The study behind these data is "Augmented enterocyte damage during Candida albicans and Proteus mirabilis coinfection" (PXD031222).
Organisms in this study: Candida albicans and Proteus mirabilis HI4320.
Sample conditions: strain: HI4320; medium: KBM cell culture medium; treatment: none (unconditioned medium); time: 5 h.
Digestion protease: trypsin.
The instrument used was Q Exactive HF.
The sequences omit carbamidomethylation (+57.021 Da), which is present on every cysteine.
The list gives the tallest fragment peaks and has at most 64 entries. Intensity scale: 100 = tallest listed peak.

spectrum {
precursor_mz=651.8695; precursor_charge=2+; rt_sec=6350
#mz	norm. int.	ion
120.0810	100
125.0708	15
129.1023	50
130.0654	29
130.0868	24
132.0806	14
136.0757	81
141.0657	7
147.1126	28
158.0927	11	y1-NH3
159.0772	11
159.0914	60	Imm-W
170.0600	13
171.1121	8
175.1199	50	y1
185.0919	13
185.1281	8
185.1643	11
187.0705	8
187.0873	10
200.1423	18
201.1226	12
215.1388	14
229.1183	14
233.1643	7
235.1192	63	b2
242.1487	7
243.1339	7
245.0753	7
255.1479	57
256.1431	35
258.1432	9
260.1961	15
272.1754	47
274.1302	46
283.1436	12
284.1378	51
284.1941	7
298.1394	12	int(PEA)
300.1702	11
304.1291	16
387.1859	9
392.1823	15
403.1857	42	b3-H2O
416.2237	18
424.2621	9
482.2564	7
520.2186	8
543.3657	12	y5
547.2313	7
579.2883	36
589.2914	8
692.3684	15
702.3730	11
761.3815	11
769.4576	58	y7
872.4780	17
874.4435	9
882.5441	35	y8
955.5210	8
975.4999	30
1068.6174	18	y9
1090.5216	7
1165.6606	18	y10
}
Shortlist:
- HPWLPEALALR, 0.99
Modified residues: none
Formula: C62H95N17O14
Calculated monoisotopic mass: 1301.7244 Da
Intensity explained: 27%
Cleavages seen: 6 of 10
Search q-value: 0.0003
Organism: Proteus mirabilis
Order not fixed by the main ion series: P5-E6, A7-L10